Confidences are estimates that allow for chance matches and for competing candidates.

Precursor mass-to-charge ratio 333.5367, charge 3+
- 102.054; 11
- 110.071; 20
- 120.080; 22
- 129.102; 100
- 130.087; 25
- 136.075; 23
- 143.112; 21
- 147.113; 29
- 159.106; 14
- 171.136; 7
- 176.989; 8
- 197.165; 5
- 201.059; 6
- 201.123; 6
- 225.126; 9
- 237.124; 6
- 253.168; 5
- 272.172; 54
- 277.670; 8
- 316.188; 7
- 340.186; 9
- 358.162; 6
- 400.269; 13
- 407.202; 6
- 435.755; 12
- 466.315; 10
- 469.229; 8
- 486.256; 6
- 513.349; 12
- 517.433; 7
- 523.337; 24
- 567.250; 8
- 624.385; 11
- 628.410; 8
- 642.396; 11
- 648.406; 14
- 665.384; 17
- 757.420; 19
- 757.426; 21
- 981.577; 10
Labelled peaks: 272.172 (y2); 400.269 (y3); 513.349 (y4); 642.396 (y5); 757.420 (y6); 435.755 (y7++); 486.256 (b4); 624.385 (y5-H2O); 340.186 (b3-NH3); 469.229 (b4-NH3); 358.162 (internal IDE); 102.054 (E immonium)
Match: KIDELKPR [99%]
Modifications: none
Monoisotopic mass: 997.5920 Da
Precursor error: -3.8 ppm
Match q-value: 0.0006
Order not fixed by the main ion series: P7-R8

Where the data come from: The protein sample was treated with trypsin for digestion.